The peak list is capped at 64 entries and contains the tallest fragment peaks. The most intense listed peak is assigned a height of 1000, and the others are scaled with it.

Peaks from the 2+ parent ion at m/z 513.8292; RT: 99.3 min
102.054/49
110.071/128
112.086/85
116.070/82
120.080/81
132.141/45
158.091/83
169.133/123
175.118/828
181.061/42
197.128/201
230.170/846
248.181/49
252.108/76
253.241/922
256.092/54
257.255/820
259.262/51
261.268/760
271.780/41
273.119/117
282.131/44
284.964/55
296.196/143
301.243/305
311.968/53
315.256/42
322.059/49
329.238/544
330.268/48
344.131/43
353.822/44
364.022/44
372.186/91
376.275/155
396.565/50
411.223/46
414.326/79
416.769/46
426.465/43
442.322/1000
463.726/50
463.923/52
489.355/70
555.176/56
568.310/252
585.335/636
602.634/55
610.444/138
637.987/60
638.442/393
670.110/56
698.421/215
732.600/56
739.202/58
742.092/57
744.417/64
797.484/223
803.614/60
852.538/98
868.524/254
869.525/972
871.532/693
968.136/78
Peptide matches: {"[TMT6plex]-VIPVVDR": 0.75}
Neutral mass: 1025.644 Da
Interpreted peaks: b2 442.322, whole tag 230.170, y1 175.118, y5 585.335, b1 329.238, b4 638.442, a1 301.243, y5-NH3 568.310, y6 698.421, int. PVV 296.196, a4 610.444, y2-NH3 273.119, b6 852.538, y3-NH3 372.186, immonium R-NH3 112.086, y1-NH3 158.091, a2 414.326, int. PVVD 411.223

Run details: Sample source (organism): Mytilus galloprovincialis. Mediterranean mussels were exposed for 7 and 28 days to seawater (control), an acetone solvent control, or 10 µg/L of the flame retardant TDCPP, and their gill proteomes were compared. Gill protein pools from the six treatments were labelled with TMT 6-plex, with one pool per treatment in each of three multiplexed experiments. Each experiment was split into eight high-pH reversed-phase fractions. Proteolytic enzyme: trypsin. These spectra were measured on LTQ Orbitrap Elite.